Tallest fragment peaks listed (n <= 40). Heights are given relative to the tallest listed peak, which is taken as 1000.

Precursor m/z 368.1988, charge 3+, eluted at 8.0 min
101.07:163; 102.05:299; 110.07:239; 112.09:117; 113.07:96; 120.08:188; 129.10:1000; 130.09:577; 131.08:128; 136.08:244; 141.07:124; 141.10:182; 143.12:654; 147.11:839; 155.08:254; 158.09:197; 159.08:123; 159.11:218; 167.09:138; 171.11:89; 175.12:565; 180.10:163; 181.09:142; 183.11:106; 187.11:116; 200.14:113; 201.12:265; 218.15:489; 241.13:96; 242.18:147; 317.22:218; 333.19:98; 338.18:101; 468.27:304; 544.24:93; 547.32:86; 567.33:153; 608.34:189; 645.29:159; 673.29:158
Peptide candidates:
- [+57.0215]-TRDNEIVAK, 0.65
- TRD[+57.0215]NEIVAK, 0.15
Same sequence; the site is what is uncertain.
Precursor neutral mass: 1101.575 Da
Assignments for the first candidate: y1-H2O = 129.10; y1 = 147.11; y1-NH3 = 130.09; y2 = 218.15; immonium E = 102.05; y2-NH3 = 201.12; y3 = 317.22; y3^2 = 159.11; b2^2 = 158.09; a5 = 645.29; b5 = 673.29; a1 = 131.08; b1 = 159.08; immonium R-NH3 = 112.09; y2-H2O = 200.14; b4 = 544.24

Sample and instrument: The protease here was trypsin. Setup: Q Exactive HF, HCD.